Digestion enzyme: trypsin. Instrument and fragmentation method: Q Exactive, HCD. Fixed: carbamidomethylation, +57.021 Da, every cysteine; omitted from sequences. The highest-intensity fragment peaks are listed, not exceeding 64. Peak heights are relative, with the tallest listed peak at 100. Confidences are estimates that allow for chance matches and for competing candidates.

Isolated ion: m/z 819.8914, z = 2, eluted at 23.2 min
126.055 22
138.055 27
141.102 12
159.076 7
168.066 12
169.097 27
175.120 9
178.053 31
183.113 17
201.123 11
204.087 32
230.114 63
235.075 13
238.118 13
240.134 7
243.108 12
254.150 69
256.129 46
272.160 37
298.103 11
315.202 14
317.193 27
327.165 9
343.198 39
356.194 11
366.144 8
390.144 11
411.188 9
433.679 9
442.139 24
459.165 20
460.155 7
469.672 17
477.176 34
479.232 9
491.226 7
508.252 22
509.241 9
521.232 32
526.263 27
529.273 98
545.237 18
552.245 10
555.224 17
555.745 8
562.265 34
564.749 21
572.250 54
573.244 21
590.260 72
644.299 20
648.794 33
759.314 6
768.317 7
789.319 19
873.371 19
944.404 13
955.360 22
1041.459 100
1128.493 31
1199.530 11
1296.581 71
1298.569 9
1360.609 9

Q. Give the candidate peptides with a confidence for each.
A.
* LSAAPASPAGGDDPDAAR [99%]

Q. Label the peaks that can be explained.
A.
175.120  y1
317.193  y3
529.273  y5
644.299  y6
873.371  y9
944.404  y10
1041.459  y11
521.232  y11^2+
1128.493  y12
564.749  y12^2+
1199.530  y13
1296.581  y14
648.794  y14^2+
201.123  b2
272.160  b3
343.198  b4
555.745  y12-18^2+
183.113  b2-18
254.150  b3-18
315.202  a4
141.102  AP-28 internal
159.076  SA internal
169.097  AP internal
230.114  SAA internal
238.118  PAS-18 internal
240.134  AAP internal
256.129  PAS internal
327.165  SAAP internal

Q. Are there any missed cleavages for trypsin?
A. There are none.

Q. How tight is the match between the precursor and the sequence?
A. Error +2.3 ppm vs. calculated m/z 819.8895.

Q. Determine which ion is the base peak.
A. m/z: 1041.459 | Ion: y11 | Description: the last 11 residues (PAGGDDPDAAR), charge 1+